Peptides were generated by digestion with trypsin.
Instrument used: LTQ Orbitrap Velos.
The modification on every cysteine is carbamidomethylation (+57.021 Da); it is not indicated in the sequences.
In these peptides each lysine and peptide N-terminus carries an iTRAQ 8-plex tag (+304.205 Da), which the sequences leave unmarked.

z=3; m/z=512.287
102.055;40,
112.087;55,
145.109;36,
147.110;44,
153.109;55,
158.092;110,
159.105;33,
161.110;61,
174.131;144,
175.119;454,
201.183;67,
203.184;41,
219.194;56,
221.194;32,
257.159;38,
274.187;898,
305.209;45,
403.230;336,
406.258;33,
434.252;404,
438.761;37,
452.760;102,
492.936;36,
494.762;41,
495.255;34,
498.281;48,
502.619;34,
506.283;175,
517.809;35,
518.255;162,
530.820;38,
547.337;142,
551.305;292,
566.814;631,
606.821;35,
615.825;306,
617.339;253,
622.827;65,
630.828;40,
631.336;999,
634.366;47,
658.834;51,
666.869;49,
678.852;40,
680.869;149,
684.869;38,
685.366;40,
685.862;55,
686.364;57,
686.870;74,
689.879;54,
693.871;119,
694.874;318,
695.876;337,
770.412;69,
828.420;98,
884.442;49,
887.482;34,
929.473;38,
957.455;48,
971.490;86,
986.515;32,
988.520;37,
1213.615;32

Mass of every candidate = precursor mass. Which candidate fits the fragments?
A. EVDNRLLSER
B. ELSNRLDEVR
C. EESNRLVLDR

B, sequence ELSNRLDEVR. Counting the matched b and y ions gives 4 for A, 14 for B and 6 for C.

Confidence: near certain
Fragment matches: {"imm. E": 102.055, "imm. R-NH3": 112.087, "y1-NH3": 158.092, "y1": 175.119, "y2-NH3": 257.159, "y2": 274.187, "intact tag": 305.209, "y3": 403.230, "a1": 406.258, "b1": 434.252, "b5^2+": 452.760, "y8^2+": 494.762, "p-H2O^3+": 506.283, "y4": 518.255, "b2": 547.337, "y9^2+": 551.305, "b7^2+": 566.814, "b8-NH3^2+": 622.827, "y5": 631.336, "b3": 634.366, "b9^2+": 680.869, "y6-NH3": 770.412, "y7-NH3": 884.442, "b5-NH3": 887.482, "y8-NH3": 971.490, "y8": 988.520}